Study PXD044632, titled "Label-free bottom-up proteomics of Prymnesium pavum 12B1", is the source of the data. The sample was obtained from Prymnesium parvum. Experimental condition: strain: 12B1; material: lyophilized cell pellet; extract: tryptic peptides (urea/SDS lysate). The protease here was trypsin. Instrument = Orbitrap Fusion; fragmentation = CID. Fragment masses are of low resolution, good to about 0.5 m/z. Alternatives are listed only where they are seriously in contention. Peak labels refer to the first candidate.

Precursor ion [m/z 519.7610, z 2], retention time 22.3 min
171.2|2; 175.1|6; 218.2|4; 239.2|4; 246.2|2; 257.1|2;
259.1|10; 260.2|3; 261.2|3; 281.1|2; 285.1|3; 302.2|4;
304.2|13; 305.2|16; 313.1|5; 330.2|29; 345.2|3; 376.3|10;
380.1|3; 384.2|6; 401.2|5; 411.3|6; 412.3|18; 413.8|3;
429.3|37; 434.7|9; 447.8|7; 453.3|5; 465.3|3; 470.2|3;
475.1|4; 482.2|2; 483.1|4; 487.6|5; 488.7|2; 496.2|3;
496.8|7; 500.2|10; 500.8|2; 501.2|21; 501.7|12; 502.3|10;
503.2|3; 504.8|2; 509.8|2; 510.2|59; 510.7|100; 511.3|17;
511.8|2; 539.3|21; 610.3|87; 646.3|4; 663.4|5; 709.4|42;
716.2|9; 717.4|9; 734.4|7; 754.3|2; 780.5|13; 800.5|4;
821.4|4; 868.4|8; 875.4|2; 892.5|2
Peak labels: 218.2 y2; 259.1 b3; 302.2 a4; 305.2 y3; 313.1 b4-NH3; 330.2 b4; 376.3 y4; 401.2 a5; 411.3 b5-H2O; 412.3 b5-NH3; 429.3 b5; 447.8 y9++; 482.2 b6-H2O; 483.1 b6-NH3; 500.2 b6; 510.7 p-H2O++; 539.3 y5; 610.3 y6; 646.3 b7-NH3; 663.4 b7; 709.4 y7; 717.4 b8-NH3; 734.4 b8; 780.5 y8; 821.4 b9; 875.4 b10-NH3; 892.5 b10
Likeliest peptide: SGNAVAYASAK
Est. probability: 99%
Modified residues: none
Theoretical neutral mass: 1037.5142 Da
Mass error: -6.5 ppm
Matched intensity: 65%
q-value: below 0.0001
Neutral mass: 1037.507 Da
Residues the ladder does not order: S1-G2